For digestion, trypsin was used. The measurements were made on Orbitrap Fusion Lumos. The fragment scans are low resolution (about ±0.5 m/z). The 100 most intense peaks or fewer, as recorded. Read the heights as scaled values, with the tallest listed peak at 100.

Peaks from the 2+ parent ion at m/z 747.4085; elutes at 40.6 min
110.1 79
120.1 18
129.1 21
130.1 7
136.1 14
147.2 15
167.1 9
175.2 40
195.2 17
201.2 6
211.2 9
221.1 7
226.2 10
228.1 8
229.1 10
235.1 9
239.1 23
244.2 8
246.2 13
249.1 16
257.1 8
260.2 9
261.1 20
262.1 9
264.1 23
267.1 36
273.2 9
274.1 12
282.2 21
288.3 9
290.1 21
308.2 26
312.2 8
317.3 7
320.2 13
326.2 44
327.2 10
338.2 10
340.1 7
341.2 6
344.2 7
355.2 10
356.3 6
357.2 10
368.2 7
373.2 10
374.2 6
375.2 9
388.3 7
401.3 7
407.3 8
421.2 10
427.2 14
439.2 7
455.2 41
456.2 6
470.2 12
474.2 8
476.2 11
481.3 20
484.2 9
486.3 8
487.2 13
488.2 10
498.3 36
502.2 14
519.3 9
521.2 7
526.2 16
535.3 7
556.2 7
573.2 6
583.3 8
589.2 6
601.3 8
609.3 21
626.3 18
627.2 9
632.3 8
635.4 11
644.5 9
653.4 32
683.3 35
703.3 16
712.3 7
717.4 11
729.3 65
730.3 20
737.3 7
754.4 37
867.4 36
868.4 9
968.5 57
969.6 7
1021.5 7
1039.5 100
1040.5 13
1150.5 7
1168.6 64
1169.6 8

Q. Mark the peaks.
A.
110.1	imm(H)
175.2	y1
288.3	y2
308.2	b3-H2O
326.2	b3
401.3	y3
427.2	a4
455.2	b4
456.2	b4 13C
481.3	y4-NH3
498.3	y4
526.2	b5
609.3	y5-NH3 or b6-H2O
626.3	y5
653.4	y11++
712.3	a7
737.3	y6-NH3
754.4	y6
867.4	y7
968.5	y8
969.6	y8 13C
1021.5	y9-H2O
1039.5	y9
1040.5	y9 13C
1150.5	y10-H2O
1168.6	y10
1169.6	y10 13C

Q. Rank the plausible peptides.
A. STHEATLQQPLLR 0.99

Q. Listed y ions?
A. y1, y2, y3, y4, y5, y6, y7, y8, y9, y10 and y11.

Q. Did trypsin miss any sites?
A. None.